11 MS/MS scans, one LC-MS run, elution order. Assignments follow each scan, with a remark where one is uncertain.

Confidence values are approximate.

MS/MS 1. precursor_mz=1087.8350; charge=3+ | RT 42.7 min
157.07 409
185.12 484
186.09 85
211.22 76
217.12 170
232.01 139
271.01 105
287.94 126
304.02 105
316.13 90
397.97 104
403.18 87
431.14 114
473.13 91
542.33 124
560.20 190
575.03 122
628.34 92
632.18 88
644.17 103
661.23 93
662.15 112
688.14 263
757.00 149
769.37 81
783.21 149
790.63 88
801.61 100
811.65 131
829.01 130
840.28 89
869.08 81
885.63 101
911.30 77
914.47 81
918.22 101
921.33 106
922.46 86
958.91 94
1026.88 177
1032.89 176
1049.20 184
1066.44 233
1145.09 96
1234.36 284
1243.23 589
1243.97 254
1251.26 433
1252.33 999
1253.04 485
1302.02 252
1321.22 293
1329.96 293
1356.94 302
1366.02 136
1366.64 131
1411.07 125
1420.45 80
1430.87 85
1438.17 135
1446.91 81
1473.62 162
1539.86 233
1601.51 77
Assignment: AIMSEAGVPVIEGYHGDDQSDQHLKEQAGR, carrying an aluminium ion in place of three protons (+23.958 Da) at an undetermined site 90%
Precursor neutral mass: 3260.483 Da
Explained peaks: 232.01 = y2 | 431.14 = y4 | 560.20 = y5 | 688.14 = y6 | 1066.44 = y9 | 1420.45 = y12 | 1032.89 = y18^2+ | 1252.33 = y22^2+ | 1302.02 = y23^2+ | 1329.96 = y24^2+ | 1366.02 = y25^2+ | 1473.62 = y27^2+ | 185.12 = b2 | 316.13 = b3 | 403.18 = b4 | 1145.09 = y20-18^2+ | 1243.23 = y22-18^2+ | 1321.22 = y24-18^2+ | 157.07 = a2 | 632.18 = a7 | 921.33 = b18^2+ or y8-17

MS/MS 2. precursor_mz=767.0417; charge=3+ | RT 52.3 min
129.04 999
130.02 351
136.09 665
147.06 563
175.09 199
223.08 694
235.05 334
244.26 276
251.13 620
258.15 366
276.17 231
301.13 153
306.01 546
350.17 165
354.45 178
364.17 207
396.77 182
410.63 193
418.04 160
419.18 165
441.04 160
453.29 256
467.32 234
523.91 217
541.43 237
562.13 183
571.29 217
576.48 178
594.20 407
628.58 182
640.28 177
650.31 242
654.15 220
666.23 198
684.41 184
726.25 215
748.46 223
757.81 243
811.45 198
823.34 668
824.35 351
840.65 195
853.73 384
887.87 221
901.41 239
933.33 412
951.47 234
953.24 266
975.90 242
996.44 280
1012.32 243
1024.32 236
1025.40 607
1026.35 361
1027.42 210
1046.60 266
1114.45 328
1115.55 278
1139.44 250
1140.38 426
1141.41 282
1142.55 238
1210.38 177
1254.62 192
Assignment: HLVDEPQNLIKQ(deam)NCDQFEK 50%; or HLVDEPQNLIKQN(deam)CDQFEK 30%; or HLVDEPQNLIKQNCDQ(deam)FEK 15%
The site of the modification is ambiguous.
Precursor neutral mass: 2298.103 Da
Explained peaks for the leading candidate: 147.06 = y1 | 276.17 = y2 | 666.23 = y5 | 1012.32 = y8 | 1140.38 = y9 | 853.73 = y14^2+ | 975.90 = y16^2+ | 1025.40 = y17^2+ | 251.13 = b2 | 350.17 = b3 | 594.20 = b5 | 410.63 = b7^2+ | 933.33 = b8 | 467.32 = b8^2+ | 1046.60 = b9 | 523.91 = b9^2+ | 129.04 = y1-18 | 223.08 = a2 | 1141.41 = y9 13C

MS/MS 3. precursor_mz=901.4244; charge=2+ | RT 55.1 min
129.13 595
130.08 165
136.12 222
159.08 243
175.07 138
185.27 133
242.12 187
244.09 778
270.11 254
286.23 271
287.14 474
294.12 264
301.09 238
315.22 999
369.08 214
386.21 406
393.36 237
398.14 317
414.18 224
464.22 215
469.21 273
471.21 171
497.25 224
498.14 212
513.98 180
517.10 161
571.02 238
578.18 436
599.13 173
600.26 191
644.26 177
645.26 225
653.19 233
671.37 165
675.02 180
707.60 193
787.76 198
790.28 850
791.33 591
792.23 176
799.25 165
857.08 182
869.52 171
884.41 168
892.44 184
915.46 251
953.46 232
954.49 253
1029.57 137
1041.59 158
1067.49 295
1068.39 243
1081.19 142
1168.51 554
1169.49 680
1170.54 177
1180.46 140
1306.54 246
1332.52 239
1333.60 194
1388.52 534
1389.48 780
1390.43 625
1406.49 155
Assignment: GAN(deam)AVGYTNYPDNAVFK 95%
PTMs: deamidation on N3
Matched intensity: 42%
Cleavages seen: 12 of 16
Precursor neutral mass: 1800.834 Da
Stretches of unproven order: G1-N3, P11-D12, F16-K17
Explained peaks: 294.12 = y2 | 393.36 = y3 | 464.22 = y4 | 578.18 = y5 | 790.28 = y7 | 953.46 = y8 | 1067.49 = y9 | 1168.51 = y10 | 1388.52 = y12 | 244.09 = b3 | 315.22 = b4 | 414.18 = b5 | 471.21 = b6 | 287.14 = a4 | 386.21 = a5 | 129.13 = b2 or y1-18 | 892.44 = parent-18^2+ | 136.12 = Imm-Y | 1068.39 = y9 13C

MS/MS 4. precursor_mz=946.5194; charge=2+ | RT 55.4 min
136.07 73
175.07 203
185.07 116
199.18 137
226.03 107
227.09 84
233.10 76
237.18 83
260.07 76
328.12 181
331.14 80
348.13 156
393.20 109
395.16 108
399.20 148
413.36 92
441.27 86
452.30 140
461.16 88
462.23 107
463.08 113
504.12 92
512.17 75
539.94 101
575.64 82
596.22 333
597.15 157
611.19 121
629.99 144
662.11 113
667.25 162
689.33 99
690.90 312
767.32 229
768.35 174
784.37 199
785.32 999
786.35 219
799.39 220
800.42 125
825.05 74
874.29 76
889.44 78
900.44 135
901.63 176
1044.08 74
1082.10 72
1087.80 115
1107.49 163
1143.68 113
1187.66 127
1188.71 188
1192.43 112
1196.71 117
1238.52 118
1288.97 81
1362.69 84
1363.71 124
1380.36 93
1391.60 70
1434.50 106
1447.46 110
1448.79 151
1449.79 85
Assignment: VVEIAPAAQLDPQ(deam)LRDR 70%
Precursor neutral mass: 1891.024 Da
Explained peaks: 175.07 = y1 | 785.32 = y6 | 900.44 = y7 | 690.90 = y12^2+ | 199.18 = b2 | 328.12 = b3 | 441.27 = b4 | 512.17 = b5 | 1107.49 = b11 | 767.32 = y6-18 | 1362.69 = y12-18 | 1187.66 = b12-17 | 786.35 = y6 13C

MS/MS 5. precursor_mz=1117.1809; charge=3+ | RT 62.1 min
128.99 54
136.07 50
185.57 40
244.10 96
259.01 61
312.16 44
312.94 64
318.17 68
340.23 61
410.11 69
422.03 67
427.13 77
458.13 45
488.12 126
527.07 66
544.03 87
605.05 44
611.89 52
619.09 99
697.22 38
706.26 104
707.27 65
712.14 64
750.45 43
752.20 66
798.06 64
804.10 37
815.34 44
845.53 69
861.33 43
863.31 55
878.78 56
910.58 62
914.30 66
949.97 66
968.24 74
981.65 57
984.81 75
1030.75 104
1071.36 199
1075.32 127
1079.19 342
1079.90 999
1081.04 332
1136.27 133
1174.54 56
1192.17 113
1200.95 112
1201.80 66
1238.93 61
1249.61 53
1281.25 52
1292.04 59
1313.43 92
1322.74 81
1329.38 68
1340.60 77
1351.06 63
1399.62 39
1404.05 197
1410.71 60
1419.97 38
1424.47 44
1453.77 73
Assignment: SGNADVYENEIPGGQYTN(deam)LHFQAHSMGLGNK 35%; or SGNADVYENEIPGGQ(deam)YTNLHFQAHSMGLGNK 25%; or SGNADVYENEIPGGQYTNLHFQ(deam)AHSMGLGNK 15%; or SGNADVYENEIPGGQYTNLHFQAHSMGLGNK selected as M+1 10%
Precursor neutral mass: 3348.521 Da
Explained peaks for the leading candidate: 318.17 = y3 | 488.12 = y5 | 619.09 = y6 | 706.26 = y7 | 422.03 = y8^2+ | 914.30 = y9 | 1030.75 = y19^2+ | 1079.90 = y20^2+ | 1136.27 = y21^2+ | 1200.95 = y22^2+ | 1404.05 = y25^2+ | 259.01 = b3 | 544.03 = b6 | 1079.19 = b10 | 1322.74 = b24^2+ | 128.99 = y1-18 | 244.10 = y2-17 | 312.94 = b4-17 | 527.07 = b6-17 | 1329.38 = b13-17 | 1192.17 = b11 or y22-17^2+ | 136.07 = Imm-Y

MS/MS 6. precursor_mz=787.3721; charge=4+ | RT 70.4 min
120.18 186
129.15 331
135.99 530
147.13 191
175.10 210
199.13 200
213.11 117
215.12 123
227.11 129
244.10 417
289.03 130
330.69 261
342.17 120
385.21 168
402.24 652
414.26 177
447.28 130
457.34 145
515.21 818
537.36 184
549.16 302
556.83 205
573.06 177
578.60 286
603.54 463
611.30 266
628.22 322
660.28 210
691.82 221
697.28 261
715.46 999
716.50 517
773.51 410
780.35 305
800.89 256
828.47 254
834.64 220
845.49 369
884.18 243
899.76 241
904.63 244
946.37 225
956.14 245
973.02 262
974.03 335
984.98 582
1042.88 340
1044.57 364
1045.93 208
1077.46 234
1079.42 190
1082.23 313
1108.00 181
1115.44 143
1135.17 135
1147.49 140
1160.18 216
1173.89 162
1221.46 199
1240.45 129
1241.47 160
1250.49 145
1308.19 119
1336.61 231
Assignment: VGTRC(diox)CTKPESERMPCTEDYLSLILNR 35%; or VGTRCCTKPESERMPC(diox)TEDYLSLILNR 20%; or VGTRCC(diox)TKPESERMPCTEDYLSLILNR 20%; or VGTRCCTKPESERM(diox)PCTEDYLSLILNR 10%
The site of the modification is ambiguous.
Precursor neutral mass: 3145.459 Da
Explained peaks for the leading candidate: 175.10 = y1 | 289.03 = y2 | 402.24 = y3 | 515.21 = y4 | 628.22 = y5 | 715.46 = y6 | 828.47 = y7 | 1336.61 = y11 | 834.64 = y14^2+ | 414.26 = b4 | 549.16 = b5 | 1160.18 = b20^2+ | 385.21 = y3-17 | 611.30 = y5-17 | 697.28 = y6-18 | 845.49 = b15-18^2+ | 129.15 = a2 | 1079.42 = a10 | 135.99 = Imm-Y | 716.50 = y6 13C

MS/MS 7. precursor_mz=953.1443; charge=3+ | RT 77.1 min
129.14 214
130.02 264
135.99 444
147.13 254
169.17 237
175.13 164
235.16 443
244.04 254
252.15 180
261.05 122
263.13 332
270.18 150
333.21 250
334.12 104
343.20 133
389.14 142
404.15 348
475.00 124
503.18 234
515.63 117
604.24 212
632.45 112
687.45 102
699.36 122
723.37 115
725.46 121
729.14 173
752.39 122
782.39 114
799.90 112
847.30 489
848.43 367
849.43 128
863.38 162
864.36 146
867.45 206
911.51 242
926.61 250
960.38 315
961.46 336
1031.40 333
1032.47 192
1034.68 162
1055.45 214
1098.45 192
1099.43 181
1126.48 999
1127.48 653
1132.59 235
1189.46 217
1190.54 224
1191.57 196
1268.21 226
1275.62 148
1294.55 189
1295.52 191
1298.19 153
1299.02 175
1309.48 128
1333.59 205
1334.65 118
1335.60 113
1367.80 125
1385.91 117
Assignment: unidentified
Precursor neutral mass: 2856.411 Da

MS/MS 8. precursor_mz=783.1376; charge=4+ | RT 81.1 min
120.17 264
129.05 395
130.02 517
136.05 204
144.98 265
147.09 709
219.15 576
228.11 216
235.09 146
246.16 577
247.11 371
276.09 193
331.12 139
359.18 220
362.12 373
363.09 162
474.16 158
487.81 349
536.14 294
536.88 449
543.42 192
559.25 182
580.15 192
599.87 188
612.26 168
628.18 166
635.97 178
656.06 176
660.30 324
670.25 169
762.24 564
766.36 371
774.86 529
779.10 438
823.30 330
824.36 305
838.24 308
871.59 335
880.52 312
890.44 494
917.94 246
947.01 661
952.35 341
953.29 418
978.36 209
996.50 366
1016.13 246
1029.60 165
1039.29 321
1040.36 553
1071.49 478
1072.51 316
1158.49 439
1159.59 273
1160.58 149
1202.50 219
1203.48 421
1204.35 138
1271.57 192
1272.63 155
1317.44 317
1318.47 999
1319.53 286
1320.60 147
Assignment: no reliable match
Precursor neutral mass: 3128.521 Da

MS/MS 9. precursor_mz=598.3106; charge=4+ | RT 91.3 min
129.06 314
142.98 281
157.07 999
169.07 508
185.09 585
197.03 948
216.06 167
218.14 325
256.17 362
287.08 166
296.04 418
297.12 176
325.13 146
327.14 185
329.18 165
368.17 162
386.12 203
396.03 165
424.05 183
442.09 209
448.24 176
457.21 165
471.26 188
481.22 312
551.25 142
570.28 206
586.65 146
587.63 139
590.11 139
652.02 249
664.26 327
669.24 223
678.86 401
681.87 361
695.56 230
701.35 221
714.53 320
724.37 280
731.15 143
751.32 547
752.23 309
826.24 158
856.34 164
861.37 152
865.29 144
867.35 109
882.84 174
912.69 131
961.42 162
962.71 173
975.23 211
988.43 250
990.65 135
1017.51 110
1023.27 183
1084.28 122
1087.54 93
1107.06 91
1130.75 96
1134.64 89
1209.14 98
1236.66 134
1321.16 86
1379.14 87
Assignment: AIAVSAGVPVVPGTDAPISCLTEAK, carrying an aluminium ion in place of three protons (+23.958 Da) at an undetermined site 90%
Precursor neutral mass: 2389.213 Da
Explained peaks: 218.14 = y2 | 448.24 = y4 | 664.26 = y6 | 751.32 = y7 | 961.42 = y9 | 481.22 = y9^2+ | 861.37 = y17^2+ | 975.23 = y20^2+ | 185.09 = b2 | 256.17 = b3 | 442.09 = b5 | 570.28 = b7 | 669.24 = b8 | 1087.54 = b23^2+ | 129.06 = y1-18 | 329.18 = y3-18 | 157.07 = a2 | 752.23 = y7 13C

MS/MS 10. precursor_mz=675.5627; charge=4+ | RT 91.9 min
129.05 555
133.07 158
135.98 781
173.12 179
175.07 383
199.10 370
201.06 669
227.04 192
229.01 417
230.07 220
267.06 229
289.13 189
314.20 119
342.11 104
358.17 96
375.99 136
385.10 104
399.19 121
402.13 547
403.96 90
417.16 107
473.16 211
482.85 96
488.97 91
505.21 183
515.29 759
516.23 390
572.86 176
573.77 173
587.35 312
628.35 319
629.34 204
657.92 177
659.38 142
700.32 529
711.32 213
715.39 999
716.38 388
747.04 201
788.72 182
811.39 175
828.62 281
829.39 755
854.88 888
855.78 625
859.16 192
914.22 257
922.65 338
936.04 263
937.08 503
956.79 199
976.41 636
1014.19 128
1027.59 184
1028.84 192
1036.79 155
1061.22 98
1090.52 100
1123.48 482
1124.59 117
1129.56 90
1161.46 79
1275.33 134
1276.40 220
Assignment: CCTKPESERM(ox)PCT(-h2o)EDYLSLILNR 30%; or CCTKPESERM(ox)PCTED(-h2o)YLSLILNR 25%; or CCTKPESERM(ox)PCTE(-h2o)DYLSLILNR 15%; or CCTKPE(-h2o)SERM(ox)PCTEDYLSLILNR 5%
The site of the modification is ambiguous.
Precursor neutral mass: 2698.222 Da
Explained peaks for the leading candidate: 175.07 = y1 | 289.13 = y2 | 402.13 = y3 | 515.29 = y4 | 628.35 = y5 | 715.39 = y6 | 358.17 = y6^2+ | 828.62 = y7 | 711.32 = y12^2+ | 976.41 = y16^2+ | 267.06 = b5^2+ | 488.97 = b13^3+ | 854.88 = b15^2+ | 1036.79 = b18^2+ | 385.10 = y3-17 | 811.39 = y7-17 | 1027.59 = b18-18^2+ | 505.21 = a5 | 788.72 = b14-17^2+ or b14-18^2+ | 135.98 = Imm-Y | 716.38 = y6 13C

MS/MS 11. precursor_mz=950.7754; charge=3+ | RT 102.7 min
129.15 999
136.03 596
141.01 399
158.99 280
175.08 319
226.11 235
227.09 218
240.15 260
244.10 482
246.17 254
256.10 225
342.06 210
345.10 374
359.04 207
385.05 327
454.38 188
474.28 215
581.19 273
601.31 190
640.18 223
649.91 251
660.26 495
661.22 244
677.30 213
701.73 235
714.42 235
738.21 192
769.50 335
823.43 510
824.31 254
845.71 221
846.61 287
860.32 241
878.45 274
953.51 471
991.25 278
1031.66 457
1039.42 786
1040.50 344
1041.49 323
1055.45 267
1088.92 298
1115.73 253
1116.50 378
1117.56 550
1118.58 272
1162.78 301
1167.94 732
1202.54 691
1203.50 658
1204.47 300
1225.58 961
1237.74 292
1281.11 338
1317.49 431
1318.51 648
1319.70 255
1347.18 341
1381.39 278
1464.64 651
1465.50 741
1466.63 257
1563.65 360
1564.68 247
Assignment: GTDQ(deam)DTGIQLEKVFDYSEYWEVAR 70%; or GTDQDTGIQ(deam)LEKVFDYSEYWEVAR 10%
The site of the modification is ambiguous.
Precursor neutral mass: 2849.304 Da
Explained peaks for the leading candidate: 175.08 = y1 | 246.17 = y2 | 345.10 = y3 | 474.28 = y4 | 660.26 = y5 | 823.43 = y6 | 1039.42 = y8 | 1202.54 = y9 | 1317.49 = y10 | 1464.64 = y11 | 1563.65 = y12 | 846.61 = y13^2+ | 1031.66 = y16^2+ | 1116.50 = y18^2+ | 141.01 = b2-18 | 256.10 = b3-18 | 385.05 = b4-18 | 136.03 = Imm-Y | 661.22 = y5 13C | 824.31 = y6 13C | 1040.50 = y8 13C | 1203.50 = y9 13C | 1465.50 = y11 13C | 1564.68 = y12 13C

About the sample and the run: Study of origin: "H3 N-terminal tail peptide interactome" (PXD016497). The sample under study is from Xenopus laevis. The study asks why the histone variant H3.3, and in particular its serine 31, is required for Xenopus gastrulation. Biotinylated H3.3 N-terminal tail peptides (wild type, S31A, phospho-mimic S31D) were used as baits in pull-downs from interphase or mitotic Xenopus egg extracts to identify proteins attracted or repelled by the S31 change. Streptavidin beads carrying biotinylated H3.3 tail peptides incubated with interphase or mitotic egg extracts, washed, on-bead trypsin/LysC digestion, C18 StageTip desalting; RSLCnano nanoLC coupled to an Orbitrap Fusion Tribrid; Sequest HF search (Proteome Discoverer). The sample: material: egg extract; extract: biotinylated H3.3 N-terminal tail peptide pull-down, streptavidin beads. Digested with trypsin. MS/MS fragmentation: HCD. Fragment m/z values are accurate only to about 0.5.